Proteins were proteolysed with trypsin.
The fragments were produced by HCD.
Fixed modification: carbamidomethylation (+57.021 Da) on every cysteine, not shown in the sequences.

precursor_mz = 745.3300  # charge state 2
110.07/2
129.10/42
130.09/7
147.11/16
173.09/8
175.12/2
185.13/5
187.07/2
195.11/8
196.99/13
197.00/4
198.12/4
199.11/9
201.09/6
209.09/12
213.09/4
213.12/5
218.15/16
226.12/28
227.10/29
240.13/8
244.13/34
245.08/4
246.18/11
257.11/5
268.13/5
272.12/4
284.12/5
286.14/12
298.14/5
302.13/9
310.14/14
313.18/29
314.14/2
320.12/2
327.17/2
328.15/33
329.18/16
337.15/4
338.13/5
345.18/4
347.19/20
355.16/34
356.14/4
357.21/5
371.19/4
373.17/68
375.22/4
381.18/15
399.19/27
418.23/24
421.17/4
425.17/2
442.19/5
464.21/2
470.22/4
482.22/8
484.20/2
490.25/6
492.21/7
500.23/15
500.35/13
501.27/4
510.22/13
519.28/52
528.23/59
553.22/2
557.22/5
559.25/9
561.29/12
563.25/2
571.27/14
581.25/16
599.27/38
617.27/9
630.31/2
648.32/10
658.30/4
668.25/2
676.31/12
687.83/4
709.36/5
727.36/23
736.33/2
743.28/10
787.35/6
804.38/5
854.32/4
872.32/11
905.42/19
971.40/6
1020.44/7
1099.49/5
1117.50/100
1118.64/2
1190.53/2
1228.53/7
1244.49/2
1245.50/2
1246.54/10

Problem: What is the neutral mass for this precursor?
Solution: It comes to 1488.645 Da, via (m/z − 1.00728) × 2.

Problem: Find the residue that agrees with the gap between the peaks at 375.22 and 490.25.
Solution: The interval measures 115.03 and matches aspartate (D), residue mass 115.03.

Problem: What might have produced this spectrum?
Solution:
  DKEPDTQDADEVK: 0.90

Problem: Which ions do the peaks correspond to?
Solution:
129.10,y1-H2O+
130.09,y1-NH3+
147.11,y1+
226.12,b2-H2O+
227.10,b2-NH3+
244.13,b2+
246.18,y2+
314.14,int PDT
345.18,a3+
355.16,b3-H2O+
356.14,b3-NH3+
357.21,y3-H2O+
373.17,b3+
375.22,y3+
442.19,int PDTQ
470.22,b4+
490.25,y4+
557.22,int PDTQD
559.25,y10++
561.29,y5+
658.30,y6-H2O+
676.31,y6+
687.83,y12++
736.33,prec-H2O++
787.35,y7-NH3+
804.38,y7+
905.42,y8+
1020.44,y9+
1099.49,y10-H2O+
1117.50,y10+
1228.53,y11-H2O+
1244.49,b11+
1245.50,b11+ isotope
1246.54,y11+

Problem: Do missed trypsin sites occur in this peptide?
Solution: Missed cleavages: 1; C-terminal to K2.

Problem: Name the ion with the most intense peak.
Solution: For m/z 1117.50, the assignment is y10+: the last 10 residues (PDTQDADEVK), charge 1+.

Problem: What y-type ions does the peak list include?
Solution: y1, y2, y3, y4, y5, y6, y7, y8, y9, y10, y11 and y12.